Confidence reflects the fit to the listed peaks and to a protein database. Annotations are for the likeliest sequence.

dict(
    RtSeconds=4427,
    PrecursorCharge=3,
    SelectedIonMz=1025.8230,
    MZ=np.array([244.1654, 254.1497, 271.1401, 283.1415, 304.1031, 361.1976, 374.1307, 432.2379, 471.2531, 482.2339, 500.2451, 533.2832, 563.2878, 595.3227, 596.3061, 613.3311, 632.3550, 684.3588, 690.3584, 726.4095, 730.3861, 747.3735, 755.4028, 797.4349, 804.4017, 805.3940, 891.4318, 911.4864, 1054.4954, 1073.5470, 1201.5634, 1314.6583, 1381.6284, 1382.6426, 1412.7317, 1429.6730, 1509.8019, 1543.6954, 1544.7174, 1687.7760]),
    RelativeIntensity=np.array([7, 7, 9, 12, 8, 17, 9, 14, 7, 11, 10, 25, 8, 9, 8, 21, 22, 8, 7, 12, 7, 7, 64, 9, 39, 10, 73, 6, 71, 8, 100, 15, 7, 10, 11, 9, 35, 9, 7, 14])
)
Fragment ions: y2 361.1976 | y3 432.2379 | y4 533.2832 | y5 632.3550 | y6 747.3735 | y7 804.4017 | y8 891.4318 | y9 1054.4954 | y10 1201.5634 | y11 1314.6583 | y12 1429.6730 | y13 1543.6954 | y15 1687.7760 | b5 471.2531 | b7 613.3311 | b8 726.4095 | b10 911.4864 | b3-H2O 254.1497 | b7-H2O 595.3227 | b7-NH3 596.3061 | a3 244.1654 | internal-AAQ 271.1401 | internal-GSND 374.1307
Candidate sequences:
- ISAAQAALANGGESFGSNDIFYSGDVTAWR | very strong, 99%
Mods: none
Precursor mass error: +3.3 ppm
Explained intensity: 69%
Bonds covered: 17 of 29
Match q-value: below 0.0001
Neutral mass: 3074.447 Da
Stretches of unproven order: I1-Q5, A9-N10, G11-F15, G16-S17, W29-R30

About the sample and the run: The biological material was derived from Maribacter sp. MAR_2009_72. Sample conditions: strain: MAR_2009_72 (DSM 29384); material: cells; medium: HaHa_100V with 0.3 g/L casamino acids; treatment: galactose; dose: 2 g/L; time: harvest at OD600 0.25. The proteins had been digested by trypsin. Measured on Q Exactive HF (HCD).